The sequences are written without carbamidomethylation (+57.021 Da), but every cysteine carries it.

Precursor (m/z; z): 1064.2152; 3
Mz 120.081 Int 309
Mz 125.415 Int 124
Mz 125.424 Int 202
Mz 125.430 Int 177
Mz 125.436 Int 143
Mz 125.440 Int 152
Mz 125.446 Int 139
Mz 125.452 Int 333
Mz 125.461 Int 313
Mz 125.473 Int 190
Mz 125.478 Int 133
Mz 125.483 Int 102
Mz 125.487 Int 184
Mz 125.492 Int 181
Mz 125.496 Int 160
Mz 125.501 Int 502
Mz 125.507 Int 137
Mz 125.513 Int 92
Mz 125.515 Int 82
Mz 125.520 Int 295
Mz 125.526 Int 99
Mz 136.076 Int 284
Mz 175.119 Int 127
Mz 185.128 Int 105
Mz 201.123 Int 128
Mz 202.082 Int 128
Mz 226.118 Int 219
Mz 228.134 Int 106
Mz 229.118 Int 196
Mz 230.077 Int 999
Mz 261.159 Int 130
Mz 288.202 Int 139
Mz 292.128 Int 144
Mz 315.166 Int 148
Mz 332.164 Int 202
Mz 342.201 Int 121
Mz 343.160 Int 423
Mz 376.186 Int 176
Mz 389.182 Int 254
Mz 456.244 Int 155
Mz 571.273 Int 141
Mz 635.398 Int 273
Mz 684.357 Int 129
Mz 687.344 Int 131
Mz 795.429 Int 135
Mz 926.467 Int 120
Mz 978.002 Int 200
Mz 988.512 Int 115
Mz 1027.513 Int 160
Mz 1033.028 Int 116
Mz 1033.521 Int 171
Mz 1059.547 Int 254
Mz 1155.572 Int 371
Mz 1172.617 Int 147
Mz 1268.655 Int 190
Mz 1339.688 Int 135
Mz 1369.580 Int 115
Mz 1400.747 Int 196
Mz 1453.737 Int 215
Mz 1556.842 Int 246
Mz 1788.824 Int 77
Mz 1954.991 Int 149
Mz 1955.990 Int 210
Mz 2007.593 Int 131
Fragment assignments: 175.119: y1 +R | 288.202: y2 +L | 635.398: y5 +PHI | 795.429: y6 +C | 926.467: y7 +M | 1027.513: y8 +T | 1155.572: y9 +Q | 1268.655: y10 +I | 1339.688: y11 +A | 1453.737: y12 +N | 1954.991: y16 | 978.002: y16^2+ | 230.077: b2 +DN | 343.160: b3 +I | 456.244: b4 +I | 571.273: b5 +D | 684.357: b6 +L | 261.159: y4-NH3^2+ | 1033.028: y17-H2O^2+ | 1033.521: y17-NH3^2+ | 202.082: a2 | 315.166: a3 | 185.128: int AI | 201.123: int ID-CO | 226.118: int QP | 228.134: int NI | 229.118: int ID | 292.128: int YQ | 342.201: int IID | 376.186: int DLF | 389.182: int YQP | 687.344: int PQYLNA | 120.081: imm F | 136.076: imm Y | 1955.990: y16 13C
Leading candidate: DNIIDLFLYQPQYLNAIQTMCPHILR selected as M+1 (very likely, 90%)
Share of listed intensity explained: 58%; Source protein: Eukaryotic translation initiation factor 3 subunit E (EIF3E, P60228); Position in protein: 230-255; Observed mass: 3189.624 Da (M+1 peak); Stretches of unproven order: D1-N2, F7-Q10, P11-L14, P22-I24

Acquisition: The sample was obtained from Homo sapiens. Conditions of this sample: material: Burkitt lymphoma cells; extract: whole proteome; method: Q Exactive LC-MS/MS. The digesting enzyme was trypsin. Fragmentation mode: HCD.